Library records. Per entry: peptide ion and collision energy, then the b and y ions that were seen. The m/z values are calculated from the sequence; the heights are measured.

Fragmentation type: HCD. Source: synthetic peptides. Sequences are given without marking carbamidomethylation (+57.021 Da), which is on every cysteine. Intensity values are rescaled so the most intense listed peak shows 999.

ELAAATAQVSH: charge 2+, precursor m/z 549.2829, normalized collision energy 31
x=156.077 y=999 y(1)
x=243.109 y=480 y(2)
x=243.134 y=559 b(2)
x=314.171 y=370 b(3)
x=342.177 y=180 y(3)
x=385.208 y=170 b(4)
x=470.236 y=170 y(4)
x=541.273 y=480 y(5)
x=642.321 y=909 y(6)
x=713.358 y=919 y(7)
x=784.395 y=529 y(8)
x=855.432 y=799 y(9)

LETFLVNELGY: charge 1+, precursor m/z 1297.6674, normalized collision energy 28
x=243.134 y=270 b(2)
x=344.182 y=420 b(3)
x=491.250 y=799 b(4)
x=604.334 y=809 b(5)
x=703.403 y=719 b(6)
x=817.445 y=350 b(7)
x=946.488 y=999 b(8)

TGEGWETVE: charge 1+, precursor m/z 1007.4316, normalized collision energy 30
x=148.060 y=281 y(1)
x=159.076 y=291 b(2)
x=247.129 y=260 y(2)
x=288.119 y=531 b(3)
x=345.140 y=687 b(4)
x=348.177 y=135 y(3)
x=531.220 y=999 b(5)
x=660.262 y=853 b(6)
x=663.298 y=62 y(5)
x=761.310 y=572 b(7)
x=860.378 y=260 b(8)

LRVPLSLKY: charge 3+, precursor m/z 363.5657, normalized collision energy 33
x=182.081 y=10 y(1)
x=185.134 y=40 b(3)^2+
x=233.660 y=40 b(4)^2+
x=270.192 y=320 b(2)
x=310.176 y=270 y(2)
x=369.261 y=999 b(3)
x=423.260 y=40 y(3)
x=466.314 y=20 b(4)
x=510.292 y=130 y(4)
x=579.398 y=40 b(5)
x=623.376 y=10 y(5)

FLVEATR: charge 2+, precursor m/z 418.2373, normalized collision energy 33
x=175.119 y=370 y(1)
x=261.160 y=150 b(2)
x=276.167 y=40 y(2)
x=347.204 y=210 y(3)
x=476.246 y=370 y(4)
x=575.315 y=999 y(5)
x=688.399 y=160 y(6)

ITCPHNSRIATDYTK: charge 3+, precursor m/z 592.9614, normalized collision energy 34
x=147.113 y=380 y(1)
x=215.139 y=220 b(2)
x=248.160 y=190 y(2)
x=406.213 y=20 y(7)^2+
x=411.224 y=250 y(3)
x=526.251 y=50 y(4)
x=527.780 y=30 y(9)^2+
x=575.793 y=30 b(10)^2+
x=584.801 y=60 y(10)^2+
x=627.298 y=160 y(5)
x=653.331 y=440 y(11)^2+
x=683.830 y=90 b(12)^2+
x=698.336 y=30 y(6)
x=701.857 y=999 y(12)^2+
x=781.873 y=320 y(13)^2+
x=811.420 y=30 y(7)
x=832.396 y=350 y(14)^2+
x=1054.553 y=40 y(9)
x=1168.596 y=100 y(10)
x=1305.655 y=40 y(11)
x=1402.707 y=40 y(12)